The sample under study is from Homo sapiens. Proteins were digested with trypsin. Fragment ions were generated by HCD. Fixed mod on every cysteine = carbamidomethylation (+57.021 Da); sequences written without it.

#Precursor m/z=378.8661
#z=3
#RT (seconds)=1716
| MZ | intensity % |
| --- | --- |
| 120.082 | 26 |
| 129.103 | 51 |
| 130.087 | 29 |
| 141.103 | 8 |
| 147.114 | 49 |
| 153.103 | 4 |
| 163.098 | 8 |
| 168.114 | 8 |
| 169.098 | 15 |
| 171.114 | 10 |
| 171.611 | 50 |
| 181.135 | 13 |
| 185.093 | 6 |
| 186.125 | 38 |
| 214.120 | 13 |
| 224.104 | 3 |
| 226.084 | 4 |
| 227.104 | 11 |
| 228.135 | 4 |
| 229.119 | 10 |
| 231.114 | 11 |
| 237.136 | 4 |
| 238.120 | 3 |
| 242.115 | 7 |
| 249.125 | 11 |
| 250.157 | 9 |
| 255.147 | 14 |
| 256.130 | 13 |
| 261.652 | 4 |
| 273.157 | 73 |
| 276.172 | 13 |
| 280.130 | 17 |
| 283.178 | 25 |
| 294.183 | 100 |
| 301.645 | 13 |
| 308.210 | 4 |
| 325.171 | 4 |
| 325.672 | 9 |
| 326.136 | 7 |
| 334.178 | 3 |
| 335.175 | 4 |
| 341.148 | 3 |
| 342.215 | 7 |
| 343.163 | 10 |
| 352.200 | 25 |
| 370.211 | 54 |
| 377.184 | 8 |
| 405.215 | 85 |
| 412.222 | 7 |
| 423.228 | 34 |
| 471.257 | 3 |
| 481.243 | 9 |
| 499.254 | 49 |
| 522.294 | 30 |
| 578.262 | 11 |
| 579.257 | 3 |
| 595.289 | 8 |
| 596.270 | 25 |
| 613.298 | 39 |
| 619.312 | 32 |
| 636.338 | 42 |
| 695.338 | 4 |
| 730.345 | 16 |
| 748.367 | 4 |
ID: KGSPENVEFK
P(correct): 0.99
Chemical formula: C50H79N13O17; Calculated monoisotopic mass: 1133.5717 Da; Precursor error: +4.2 ppm; Bond coverage: 8 of 9; Protein match: Signal-regulatory protein gamma (SIRPG, Q9P1W8); Protein positions: 124-133; Taxon: Homo sapiens; Order not fixed by the main ion series: K1-G2
Fragment ions:
* 147.114 = y1
* 294.183 = y2
* 423.228 = y3
* 522.294 = y4
* 261.652 = y4^2
* 636.338 = y5
* 186.125 = b2
* 273.157 = b3
* 370.211 = b4
* 499.254 = b5
* 613.298 = b6
* 129.103 = y1-H2O
* 130.087 = y1-NH3
* 276.172 = y2-H2O
* 405.215 = y3-H2O
* 619.312 = y5-NH3
* 168.114 = b2-H2O
* 169.098 = b2-NH3
* 255.147 = b3-H2O
* 256.130 = b3-NH3
* 352.200 = b4-H2O
* 481.243 = b5-H2O
* 595.289 = b6-H2O
* 596.270 = b6-NH3
* 695.338 = b7-NH3
* 342.215 = a4
* 471.257 = a5
* 185.093 = internal SP
* 214.120 = internal NV
* 224.104 = internal GSP-H2O
* 227.104 = internal PE
* 229.119 = internal VE
* 242.115 = internal GSP
* 341.148 = internal PEN
* 343.163 = internal ENV
* 120.082 = imm. F